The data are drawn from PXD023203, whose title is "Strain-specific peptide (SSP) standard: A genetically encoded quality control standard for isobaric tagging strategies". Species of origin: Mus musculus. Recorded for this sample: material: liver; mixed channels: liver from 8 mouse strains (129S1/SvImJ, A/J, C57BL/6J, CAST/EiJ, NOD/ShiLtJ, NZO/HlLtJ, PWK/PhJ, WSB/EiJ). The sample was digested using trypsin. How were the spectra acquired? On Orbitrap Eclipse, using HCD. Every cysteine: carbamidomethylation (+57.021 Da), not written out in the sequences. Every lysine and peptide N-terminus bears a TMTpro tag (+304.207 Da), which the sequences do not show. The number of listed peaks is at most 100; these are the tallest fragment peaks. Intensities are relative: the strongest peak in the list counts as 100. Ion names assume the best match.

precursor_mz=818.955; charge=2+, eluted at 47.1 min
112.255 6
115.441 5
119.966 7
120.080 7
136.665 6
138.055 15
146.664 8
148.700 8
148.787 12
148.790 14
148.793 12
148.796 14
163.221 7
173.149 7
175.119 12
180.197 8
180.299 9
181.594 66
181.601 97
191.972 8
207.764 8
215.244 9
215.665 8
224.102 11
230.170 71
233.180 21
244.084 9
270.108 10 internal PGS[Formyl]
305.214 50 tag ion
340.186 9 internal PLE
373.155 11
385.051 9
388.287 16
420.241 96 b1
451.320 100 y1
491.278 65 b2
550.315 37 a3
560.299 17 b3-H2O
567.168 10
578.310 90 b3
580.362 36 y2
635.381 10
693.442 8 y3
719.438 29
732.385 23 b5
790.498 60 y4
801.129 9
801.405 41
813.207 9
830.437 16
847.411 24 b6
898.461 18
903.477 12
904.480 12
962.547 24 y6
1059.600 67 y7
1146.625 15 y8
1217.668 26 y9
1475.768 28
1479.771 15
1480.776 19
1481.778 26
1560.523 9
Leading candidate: DASPGS[Formyl]PLEK (fairly confident)
Formula: C59[13C]14H119N13[15N]4O24; Calculated mass: 1635.8965 Da; Matched intensity: 50%; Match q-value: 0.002; Protein match: Hydroxymethylglutaryl-CoA synthase, mitochondrial (Hmgcs2, P54869); Organism: Mus musculus; Precursor neutral mass: 1635.895 Da; Order not fixed by the main ion series: none